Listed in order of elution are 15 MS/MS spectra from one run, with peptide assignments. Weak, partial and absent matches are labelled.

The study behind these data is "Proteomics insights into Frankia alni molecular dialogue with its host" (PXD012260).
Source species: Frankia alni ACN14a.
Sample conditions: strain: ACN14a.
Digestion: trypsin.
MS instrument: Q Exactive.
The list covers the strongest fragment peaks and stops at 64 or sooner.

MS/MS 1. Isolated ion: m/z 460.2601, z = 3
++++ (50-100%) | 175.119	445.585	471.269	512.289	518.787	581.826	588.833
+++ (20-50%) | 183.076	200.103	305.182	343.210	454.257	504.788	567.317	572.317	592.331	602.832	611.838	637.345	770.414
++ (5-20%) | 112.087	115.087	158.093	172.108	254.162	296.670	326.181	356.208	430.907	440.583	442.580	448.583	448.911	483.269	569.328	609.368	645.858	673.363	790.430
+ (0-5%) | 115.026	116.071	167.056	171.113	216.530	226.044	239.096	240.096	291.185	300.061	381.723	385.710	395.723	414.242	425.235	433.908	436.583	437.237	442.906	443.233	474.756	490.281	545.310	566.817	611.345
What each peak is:
175.119 → y1 +R
343.210 → y3 +PA
172.108 → y3^2+
414.242 → y4 +A
471.269 → y5 +G
572.317 → y6 +T
673.363 → y7 +T
770.414 → y8 +P
385.710 → y8^2+
512.289 → y10^2+ +PR
436.583 → y12^3+ +QR
200.103 → b2 +AQ
356.208 → b3 +R
305.182 → b5^2+ +PR
483.269 → b9^2+
518.787 → b10^2+ +A
567.317 → b11^2+ +P
602.832 → b12^2+ +A
158.093 → y1-17
326.181 → y3-17
581.826 → y11-17^2+
645.858 → y12-17^2+
183.076 → b2-17
592.331 → b5-17
296.670 → b5-17^2+
790.430 → b7-17
395.723 → b7-17^2+
474.756 → b9-17^2+
454.257 → parent-18^3+
254.162 → internal-RP
112.087 → R-17 immonium
Potential peptides:
1. AQRPRPTTGAPAR - secure, 99%
PTMs: none; Order taken from the database: P4-R5

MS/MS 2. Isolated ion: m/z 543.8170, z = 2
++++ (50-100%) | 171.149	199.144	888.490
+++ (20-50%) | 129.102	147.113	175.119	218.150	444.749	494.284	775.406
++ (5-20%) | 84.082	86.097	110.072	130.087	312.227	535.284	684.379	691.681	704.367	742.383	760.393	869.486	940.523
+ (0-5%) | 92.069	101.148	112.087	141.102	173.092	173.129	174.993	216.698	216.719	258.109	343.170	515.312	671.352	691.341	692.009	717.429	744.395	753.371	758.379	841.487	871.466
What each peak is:
147.113 → y1 +K
218.150 → y2 +A
704.367 → y6
775.406 → y7 +A
888.490 → y8 +L
444.749 → y8^2+
494.284 → y9^2+ +V
199.144 → b2 +VV
312.227 → b3 +L
869.486 → b8
940.523 → b9 +A
129.102 → y1-18
130.087 → y1-17
758.379 → y7-17
871.466 → y8-17
171.149 → a2
841.487 → a8
84.082 → K-17 immonium
86.097 → L/I immonium
112.087 → R-17 immonium
Potential peptides:
1. VVLASRNEAK - secure, 99%
PTMs: none; Order taken from the database: S5-E8

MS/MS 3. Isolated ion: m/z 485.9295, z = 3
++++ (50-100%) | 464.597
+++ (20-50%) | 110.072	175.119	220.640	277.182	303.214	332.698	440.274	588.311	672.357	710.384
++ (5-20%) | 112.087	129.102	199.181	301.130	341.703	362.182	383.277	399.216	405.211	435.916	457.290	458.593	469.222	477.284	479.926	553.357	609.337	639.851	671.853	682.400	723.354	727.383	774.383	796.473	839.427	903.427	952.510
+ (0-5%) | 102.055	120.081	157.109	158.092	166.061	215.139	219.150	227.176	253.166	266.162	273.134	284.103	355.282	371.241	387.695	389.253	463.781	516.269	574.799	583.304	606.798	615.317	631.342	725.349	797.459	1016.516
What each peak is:
175.119 → y1 +R
303.214 → y2 +K
440.274 → y3 +H
220.640 → y3^2+
553.357 → y4 +L
277.182 → y4^2+
682.400 → y5 +E
341.703 → y5^2+
399.216 → y6^2+ +D
671.853 → y10^2+
227.176 → b2 +LL
383.277 → b3 +R
774.383 → b6 +M[Oxidation]ED
387.695 → b6^2+
903.427 → b7 +E
1016.516 → b8 +L
157.109 → y1-18
158.092 → y1-17
332.698 → y5-18^2+
606.798 → y9-17^2+
639.851 → y10-64^2+
710.384 → b6-64
839.427 → b7-64
952.510 → b8-64
199.181 → a2
355.282 → a3
464.597 → parent-64^3+
479.926 → parent-18^3+
266.162 → internal-HK
102.055 → E immonium
110.072 → H immonium
112.087 → R-17 immonium
Potential peptides:
1. LLRM[Oxidation]EDELHKR - secure, 99%
PTMs: oxidation on M4; Order taken from the database: M4-E5

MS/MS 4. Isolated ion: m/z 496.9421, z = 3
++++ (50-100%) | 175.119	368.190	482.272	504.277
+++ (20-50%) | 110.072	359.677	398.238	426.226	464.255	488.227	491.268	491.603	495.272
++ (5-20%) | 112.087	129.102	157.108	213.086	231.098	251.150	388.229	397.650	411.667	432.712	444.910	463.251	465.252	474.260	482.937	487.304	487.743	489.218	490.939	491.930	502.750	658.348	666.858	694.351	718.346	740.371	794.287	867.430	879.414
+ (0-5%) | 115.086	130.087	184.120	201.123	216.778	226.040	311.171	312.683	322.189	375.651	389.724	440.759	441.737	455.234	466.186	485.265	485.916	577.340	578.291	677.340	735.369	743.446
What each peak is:
175.119 → y1 +R
398.238 → y7^2+
504.277 → y9^2+ +PD
666.858 → y12^2+ +LPD
444.910 → y12^3+
482.272 → b4
694.351 → b6 +PD
474.260 → b8^2+ +RP
157.108 → y1-18
389.724 → y7-17^2+
495.272 → y9-18^2+
658.348 → y12-17^2+
490.939 → parent-18^3+
491.268 → parent-17^3+
213.086 → internal-PD
465.252 → internal-PRPGG
112.087 → R-17 immonium
491.603 → parent-17^3+ M+1
Potential peptides:
1. RLPDPDRPRPGGR - probable, 90%
PTMs: none; Order taken from the database: L2-D4, P5-D6, R7-P8, R9-G12

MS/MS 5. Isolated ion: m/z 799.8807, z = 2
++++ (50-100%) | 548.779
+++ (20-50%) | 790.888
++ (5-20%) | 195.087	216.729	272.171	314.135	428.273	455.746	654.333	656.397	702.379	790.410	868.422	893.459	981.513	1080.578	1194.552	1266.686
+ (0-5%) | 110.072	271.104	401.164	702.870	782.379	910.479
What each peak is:
272.171 → y2 +PR
428.273 → y3 +R
910.479 → y9
455.746 → y9^2+
548.779 → y11^2+ +GE
893.459 → y9-17
1194.552 → y12-17
271.104 → b4-18
401.164 → internal-VDGE
Potential peptides:
1. SGGSVDGEGGPAAERPR - probable, 90%
PTMs: none; Order taken from the database: S1-D6, G7-E8, G9-E14, P16-R17
Another precursor seems to contribute: HGHSVVLVDSGTHPR/2 at m/z 799.41, with b2 195.087, y6 654.333, y8 868.422, y9 981.513, y10 1080.578, y12 1266.686

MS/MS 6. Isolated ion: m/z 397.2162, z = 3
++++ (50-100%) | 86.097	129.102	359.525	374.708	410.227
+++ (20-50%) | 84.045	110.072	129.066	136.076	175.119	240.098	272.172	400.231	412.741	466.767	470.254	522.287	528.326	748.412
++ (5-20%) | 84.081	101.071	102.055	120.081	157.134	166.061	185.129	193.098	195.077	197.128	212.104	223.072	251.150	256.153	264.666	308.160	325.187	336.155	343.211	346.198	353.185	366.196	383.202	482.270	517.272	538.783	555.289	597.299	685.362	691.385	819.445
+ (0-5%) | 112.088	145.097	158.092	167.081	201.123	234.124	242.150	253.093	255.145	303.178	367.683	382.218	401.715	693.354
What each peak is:
175.119 → y1 +R
272.172 → y2 +P
400.231 → y3 +Q
528.326 → y4 +K
264.666 → y4^2+
691.385 → y5 +Y
346.198 → y5^2+
748.412 → y6 +G
374.708 → y6^2+
819.445 → y7 +A
410.227 → y7^2+
466.767 → y8^2+ +L
158.092 → y1-17
255.145 → y2-17
382.218 → y3-18
383.202 → y3-17
256.153 → y4-17^2+
366.196 → y6-17^2+
401.715 → y7-17^2+
522.287 → y9-17^2+
240.098 → b2-18
353.185 → b3-18
102.055 → a1
129.066 → internal-AG
157.134 → internal-LA-28
185.129 → internal-LA
242.150 → internal-QL
84.045 → E-18 immonium
84.081 → K-17 immonium
86.097 → L/I immonium
101.071 → Q immonium
112.088 → R-17 immonium
136.076 → Y immonium
Potential peptides:
1. EQLAGYKQPR - secure, 99%
PTMs: none; Order taken from the database: E1-Q2

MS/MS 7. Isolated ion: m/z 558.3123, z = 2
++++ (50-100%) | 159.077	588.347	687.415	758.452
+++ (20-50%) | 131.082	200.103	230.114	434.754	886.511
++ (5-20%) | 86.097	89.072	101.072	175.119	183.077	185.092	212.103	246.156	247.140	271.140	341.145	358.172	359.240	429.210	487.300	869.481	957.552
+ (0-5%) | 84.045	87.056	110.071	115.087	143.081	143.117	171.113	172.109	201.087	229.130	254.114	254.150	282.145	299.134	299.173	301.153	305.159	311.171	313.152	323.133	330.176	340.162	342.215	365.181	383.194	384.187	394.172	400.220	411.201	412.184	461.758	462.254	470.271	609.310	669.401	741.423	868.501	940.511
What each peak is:
175.119 → y1 +R
246.156 → y2 +A
359.240 → y3 +L
487.300 → y4 +Q
588.347 → y5 +T
687.415 → y6 +V
758.452 → y7 +A
886.511 → y8 +Q
957.552 → y9 +A
159.077 → b2 +SA
230.114 → b3 +A
358.172 → b4 +Q
429.210 → b5 +A
229.130 → y2-17
342.215 → y3-17
470.271 → y4-17
669.401 → y6-18
741.423 → y7-17
868.501 → y8-18
869.481 → y8-17
434.754 → y8-18^2+
212.103 → b3-18
340.162 → b4-18
341.145 → b4-17
411.201 → b5-18
412.184 → b5-17
131.082 → a2
330.176 → a4
115.087 → internal-AA-28
143.081 → internal-AA
143.117 → internal-AV-28
171.113 → internal-AV
172.109 → internal-AQ-28
200.103 → internal-AQ
271.140 → internal-AAQ
299.173 → internal-QAV
400.220 → internal-QAVT
84.045 → Q-17 immonium
86.097 → L/I immonium
101.072 → Q immonium
Potential peptides:
1. SAAQAVTQLAR - secure, 99%
PTMs: none; Order taken from the database: S1-A2

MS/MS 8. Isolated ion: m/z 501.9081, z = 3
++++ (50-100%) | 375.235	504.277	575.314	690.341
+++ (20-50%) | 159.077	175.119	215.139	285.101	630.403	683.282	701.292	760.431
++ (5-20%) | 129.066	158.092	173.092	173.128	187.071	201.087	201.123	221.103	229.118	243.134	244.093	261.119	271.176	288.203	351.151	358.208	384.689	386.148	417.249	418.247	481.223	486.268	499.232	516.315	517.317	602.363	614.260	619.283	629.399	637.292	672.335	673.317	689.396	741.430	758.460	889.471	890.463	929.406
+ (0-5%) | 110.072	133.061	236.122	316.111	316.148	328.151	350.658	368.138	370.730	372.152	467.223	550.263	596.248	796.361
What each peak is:
175.119 → y1 +R
288.203 → y2 +L
375.235 → y3 +S
504.277 → y4 +E
575.314 → y5 +A
690.341 → y6 +D
890.463 → y8 +SL
285.101 → b2 +M[Oxidation]H
386.148 → b3 +T
499.232 → b4 +L
614.260 → b5 +D
701.292 → b6 +S
351.151 → b6^2+
929.406 → b8 +LD
158.092 → y1-17
271.176 → y2-17
358.208 → y3-17
486.268 → y4-18
672.335 → y6-18
673.317 → y6-17
221.103 → b2-64
368.138 → b3-18
481.223 → b4-18
550.263 → b5-64
596.248 → b5-18
637.292 → b6-64
683.282 → b6-18
796.361 → b7-18
159.077 → internal-DA-28
173.092 → internal-AE-28
173.128 → internal-SL-28
187.071 → internal-DA
201.087 → internal-AE
201.123 → internal-SL
215.139 → internal-TL
229.118 → internal-LD
316.111 → internal-DAE
316.148 → internal-LDS
467.223 → internal-HTLD
110.072 → H immonium
Potential peptides:
1. M[Oxidation]HTLDSLDAESLR - secure, 99%
PTMs: oxidation on M1; Order taken from the database: M1-H2

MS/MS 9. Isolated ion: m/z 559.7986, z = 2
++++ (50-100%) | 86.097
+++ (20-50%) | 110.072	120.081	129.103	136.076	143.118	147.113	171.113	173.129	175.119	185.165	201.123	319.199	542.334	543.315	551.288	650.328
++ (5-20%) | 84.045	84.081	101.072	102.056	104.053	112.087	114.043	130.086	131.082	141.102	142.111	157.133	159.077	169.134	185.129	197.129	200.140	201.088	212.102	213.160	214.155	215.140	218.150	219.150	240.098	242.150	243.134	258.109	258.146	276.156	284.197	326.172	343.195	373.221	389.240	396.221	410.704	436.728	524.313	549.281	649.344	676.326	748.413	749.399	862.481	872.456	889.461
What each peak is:
175.119 → y1 +R
649.344 → y5
748.413 → y6 +V
171.113 → b2 +GL
242.150 → b3 +A
143.118 → a2
214.155 → a3
551.288 → parent-17^2+
84.045 → E-18 immonium
86.097 → L/I immonium
101.072 → Q immonium
102.056 → E immonium
112.087 → R-17 immonium
120.081 → F immonium
Potential peptides:
1. GLAEVAQFQR - probable, 90%
PTMs: none; Order taken from the database: G1-L2, A6-Q9

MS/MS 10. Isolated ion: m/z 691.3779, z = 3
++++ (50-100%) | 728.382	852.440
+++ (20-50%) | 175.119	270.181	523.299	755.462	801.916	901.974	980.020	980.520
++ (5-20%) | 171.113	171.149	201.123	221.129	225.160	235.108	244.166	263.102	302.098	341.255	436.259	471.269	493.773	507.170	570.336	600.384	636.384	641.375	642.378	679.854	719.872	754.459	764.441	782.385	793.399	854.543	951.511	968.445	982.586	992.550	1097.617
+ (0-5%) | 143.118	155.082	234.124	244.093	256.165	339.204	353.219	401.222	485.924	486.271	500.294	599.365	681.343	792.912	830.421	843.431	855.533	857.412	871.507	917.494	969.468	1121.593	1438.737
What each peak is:
175.119 → y1 +R
600.384 → y6
871.507 → y8 +RD
436.259 → y8^2+
493.773 → y9^2+ +D
679.854 → y13^2+
728.382 → y14^2+ +P
801.916 → y15^2+ +F
852.440 → y16^2+ +T
901.974 → y17^2+ +V
951.511 → y18^2+ +V
980.020 → y19^2+ +G
171.113 → b2 +IG
270.181 → b3 +V
1438.737 → y14-17
719.872 → y14-17^2+
792.912 → y15-18^2+
793.399 → y15-17^2+
843.431 → y16-18^2+
143.118 → a2
155.082 → internal-PG
201.123 → internal-VT
256.165 → internal-GVV
980.520 → y19^2+ M+1
Potential peptides:
1. IGVVTFPGSLDDRDAALAVR - secure, 99%
PTMs: none; Order taken from the database: G8-D11, R13-D14, A15-V19
Another precursor seems to contribute: ADDLDATFEMVR/2 at m/z 691.82, with b3 302.098, y5 681.343, y6 782.385, y8 968.445

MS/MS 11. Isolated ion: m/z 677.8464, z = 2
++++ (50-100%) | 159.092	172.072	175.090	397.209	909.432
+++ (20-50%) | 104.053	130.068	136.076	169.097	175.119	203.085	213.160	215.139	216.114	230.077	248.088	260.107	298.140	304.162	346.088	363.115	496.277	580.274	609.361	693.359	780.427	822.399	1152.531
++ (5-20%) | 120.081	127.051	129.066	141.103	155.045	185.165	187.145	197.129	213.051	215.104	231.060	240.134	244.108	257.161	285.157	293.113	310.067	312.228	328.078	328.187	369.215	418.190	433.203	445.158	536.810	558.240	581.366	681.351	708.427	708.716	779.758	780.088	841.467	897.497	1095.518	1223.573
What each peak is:
248.088 → y2 +ND
363.115 → y3 +D
172.072 → b2 +GN
285.157 → b3 +I
681.351 → b7
780.427 → b8 +V
230.077 → y2-18
231.060 → y2-17
346.088 → y3-17
445.158 → y4-17
558.240 → y5-17
155.045 → b2-17
257.161 → a3
298.140 → internal-PAE
312.228 → internal-VVL
328.187 → internal-EVV
397.209 → internal-PAEV
496.277 → internal-PAEVV
609.361 → internal-PAEVVL
Potential peptides:
1. GNIPAEVVLVDND - secure, 99%
PTMs: none; Order taken from the database: G1-N2, P4-V7, L9-V10, N12-D13
Another precursor seems to contribute: MAGWSELFEER/2 at m/z 677.81, with y1 175.119, b2 203.085, b3 260.107, y2 304.162, y3 433.203, y4 580.274, y5 693.359, y6 822.399, y7 909.432, y8 1095.518, y9 1152.531, y10 1223.573

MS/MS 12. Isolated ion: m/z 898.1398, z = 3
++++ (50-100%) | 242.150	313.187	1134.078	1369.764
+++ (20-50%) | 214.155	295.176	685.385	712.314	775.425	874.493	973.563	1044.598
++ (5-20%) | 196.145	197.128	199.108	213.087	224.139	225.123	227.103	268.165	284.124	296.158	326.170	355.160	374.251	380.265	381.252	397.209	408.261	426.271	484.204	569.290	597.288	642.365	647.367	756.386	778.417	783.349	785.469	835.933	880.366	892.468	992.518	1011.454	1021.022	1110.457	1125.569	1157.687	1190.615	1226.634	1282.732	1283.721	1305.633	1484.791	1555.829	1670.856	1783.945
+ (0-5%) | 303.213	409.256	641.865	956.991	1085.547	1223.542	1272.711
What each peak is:
303.213 → y2 +KR
374.251 → y3 +A
647.367 → y5 +C[Carbamidomethyl]L
775.425 → y6 +Q
874.493 → y7 +V
973.563 → y8 +V
1044.598 → y9 +A
1157.687 → y10 +L
1272.711 → y11 +D
1369.764 → y12 +P
685.385 → y12^2+
1484.791 → y13 +D
1555.829 → y14 +A
778.417 → y14^2+
1670.856 → y15 +D
835.933 → y15^2+
1783.945 → y16 +L
892.468 → y16^2+
956.991 → y17^2+ +E
992.518 → y18^2+ +A
1021.022 → y19^2+ +G
1085.547 → y20^2+ +E
1134.078 → y21^2+ +P
1190.615 → y22^2+ +L
242.150 → b2 +QL
313.187 → b3 +A
426.271 → b4 +L
224.139 → b2-18
225.123 → b2-17
295.176 → b3-18
296.158 → b3-17
408.261 → b4-18
1305.633 → b13-18
214.155 → a2
199.108 → internal-PE-28
213.087 → internal-DP
227.103 → internal-PE
284.124 → internal-PEG
326.170 → internal-PDL
355.160 → internal-PEGA
397.209 → internal-LPEG
484.204 → internal-PEGAE
597.288 → internal-PEGAEL
Potential peptides:
1. QLALPEGAELDADPDLAVVQC[Carbamidomethyl]LAKR - secure, 99%
PTMs: carbamidomethylation on C21; Order taken from the database: Q1-L2, C21-L22, K24-R25

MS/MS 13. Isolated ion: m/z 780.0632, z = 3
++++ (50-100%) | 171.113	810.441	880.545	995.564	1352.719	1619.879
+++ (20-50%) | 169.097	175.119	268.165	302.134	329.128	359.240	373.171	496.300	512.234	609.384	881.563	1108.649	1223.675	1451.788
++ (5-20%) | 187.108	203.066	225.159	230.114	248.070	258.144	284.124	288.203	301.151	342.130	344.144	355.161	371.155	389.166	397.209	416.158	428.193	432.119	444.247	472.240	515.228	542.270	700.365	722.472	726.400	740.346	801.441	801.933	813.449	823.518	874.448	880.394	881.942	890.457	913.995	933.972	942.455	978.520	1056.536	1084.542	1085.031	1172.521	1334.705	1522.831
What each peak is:
175.119 → y1 +R
288.203 → y2 +L
359.240 → y3 +A
496.300 → y4 +H
609.384 → y5 +L
722.472 → y6 +L
823.518 → y7 +T
880.545 → y8 +G
995.564 → y9 +D
1108.649 → y10 +L
1223.675 → y11 +D
1352.719 → y12 +E
1451.788 → y13 +V
726.400 → y13^2+
1522.831 → y14 +A
1619.879 → y15 +P
810.441 → y15^2+
890.457 → y16^2+ +C[Carbamidomethyl]
933.972 → y17^2+ +S
1084.542 → y20^2+ +SDV
171.113 → b2 +AV
258.144 → b3 +S
373.171 → b4 +D
472.240 → b5 +V
1334.705 → y12-18
801.441 → y15-18^2+
801.933 → y15-17^2+
881.942 → y16-17^2+
355.161 → b4-18
444.247 → a5
169.097 → internal-PA
187.108 → internal-VS
203.066 → internal-SD
248.070 → internal-SC[Carbamidomethyl]
268.165 → internal-PAV
284.124 → internal-VSD-18
302.134 → internal-VSD
329.128 → internal-C[Carbamidomethyl]PA
344.144 → internal-VED
389.166 → internal-SDVS
397.209 → internal-PAVE
416.158 → internal-SC[Carbamidomethyl]PA
428.193 → internal-C[Carbamidomethyl]PAV
512.234 → internal-PAVED
Potential peptides:
1. AVSDVSC[Carbamidomethyl]PAVEDLDGTLLHALR - secure, 99%
PTMs: carbamidomethylation on C7; Order taken from the database: A1-V2

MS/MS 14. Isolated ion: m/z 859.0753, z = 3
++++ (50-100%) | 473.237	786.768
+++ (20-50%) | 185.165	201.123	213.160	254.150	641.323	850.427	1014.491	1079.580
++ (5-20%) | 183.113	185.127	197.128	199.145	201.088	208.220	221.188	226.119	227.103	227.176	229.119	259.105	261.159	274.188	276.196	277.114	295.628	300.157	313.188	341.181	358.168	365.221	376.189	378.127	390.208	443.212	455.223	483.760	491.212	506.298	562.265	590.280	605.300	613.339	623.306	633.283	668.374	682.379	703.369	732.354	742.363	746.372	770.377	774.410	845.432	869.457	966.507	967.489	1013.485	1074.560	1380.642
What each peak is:
277.114 → y4
376.189 → y5 +V
473.237 → y6 +P
641.323 → y8 +PA
742.363 → y9 +T
213.160 → b2 +LV
443.212 → b4 +DD
590.280 → b5 +F
703.369 → b6 +I
774.410 → b7 +A
845.432 → b8 +A
259.105 → y4-18
358.168 → y5-18
455.223 → y6-18
623.306 → y8-18
185.165 → a2
254.150 → internal-PVG
300.157 → internal-ALD
341.181 → internal-PVGS
365.221 → internal-PAPV
378.127 → internal-DDF
491.212 → internal-DDFI
Potential peptides:
1. LVDDFIAALDNSAEGAGSSTPAPVGSGG - probable, 90%
PTMs: none; Order taken from the database: L1-V2, L9-S19, P21-A22, G25-G28

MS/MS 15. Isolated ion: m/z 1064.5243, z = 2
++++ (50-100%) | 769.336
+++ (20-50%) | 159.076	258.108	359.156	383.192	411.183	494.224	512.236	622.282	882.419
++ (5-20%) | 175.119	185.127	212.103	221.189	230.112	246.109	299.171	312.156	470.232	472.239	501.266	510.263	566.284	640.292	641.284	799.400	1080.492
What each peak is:
411.183 → b4
512.236 → b5 +T
640.292 → b6 +Q
769.336 → b7 +E
882.419 → b8 +I
159.076 → y2-18
246.109 → y3-18
501.266 → y6-18
494.224 → b5-18
622.282 → b6-18
1080.492 → b10-18
383.192 → a4
185.127 → internal-AI
212.103 → internal-TQ-18
230.112 → internal-TQ
258.108 → internal-QE
299.171 → internal-NAL
359.156 → internal-TQE
472.239 → internal-ITQE
Potential peptides:
1. [Gln->pyro-Glu]-QDAITQEISEIVGGANALASAS - uncertain, 60%
2. another sequence or form - uncertain, 40%